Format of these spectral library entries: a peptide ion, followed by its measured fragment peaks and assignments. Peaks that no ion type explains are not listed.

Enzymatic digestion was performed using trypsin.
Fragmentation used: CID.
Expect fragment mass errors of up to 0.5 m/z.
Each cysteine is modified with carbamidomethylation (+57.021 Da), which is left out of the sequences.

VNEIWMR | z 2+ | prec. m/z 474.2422
175.09	105	y1
197.00	77	b2-17
214.10	418	b2
306.08	182	y2
326.05	63	b3-17
343.06	363	b3
367.51	705	y5^2
424.44	85	y6^2
439.04	241	b4-17
440.05	66	b4-17 iso1
456.03	346	b4
465.27	572	precursor-18^2
492.07	930	y3
493.09	330	y3 iso1
605.19	446	y4
606.14	195	y4 iso1
734.11	999	y5
735.11	514	y5 iso1
773.11	81	b6
848.14	106	y6
849.12	37	y6 iso1
How sure: 99%

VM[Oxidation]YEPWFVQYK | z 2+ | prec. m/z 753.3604
247.00	240	b2
410.18	162	b3
537.15	95	y4
539.02	366	b4
539.99	177	b4 iso1
684.25	90	y5
744.05	187	precursor-18^2
870.18	87	y6
967.22	999	y7
968.26	676	y7 iso1
1068.14	105	b8
1259.25	586	y9
1260.17	508	y9 iso1
How sure: 99%

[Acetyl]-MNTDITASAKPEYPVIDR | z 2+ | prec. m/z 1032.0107
485.92	106	b4-18
503.94	159	b4
599.08	149	y5
617.06	160	b5
700.06	150	b6-18
718.03	168	b6
762.08	150	y6
763.12	58	y6 iso1
771.17	303	b7-18 or y14-18^2
780.25	184	y14^2
837.72	65	y15^2
858.22	222	b8-18
876.28	90	b8
877.42	54	b8 iso1
988.21	999	y8
989.21	617	y8 iso1
1116.37	162	y9
1117.21	110	y9 iso1
1187.30	83	y10
1301.30	55	b12
1345.40	84	y12
1346.44	57	y12 iso1
1446.40	87	b13-18 or y13
1447.33	98	b13-17
How sure: 99%

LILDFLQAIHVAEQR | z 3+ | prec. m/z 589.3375
199.07	82	a2
227.09	84	b2
503.17	21	y4
713.85	202	y12^2
770.76	999	y13^2
How sure: 99%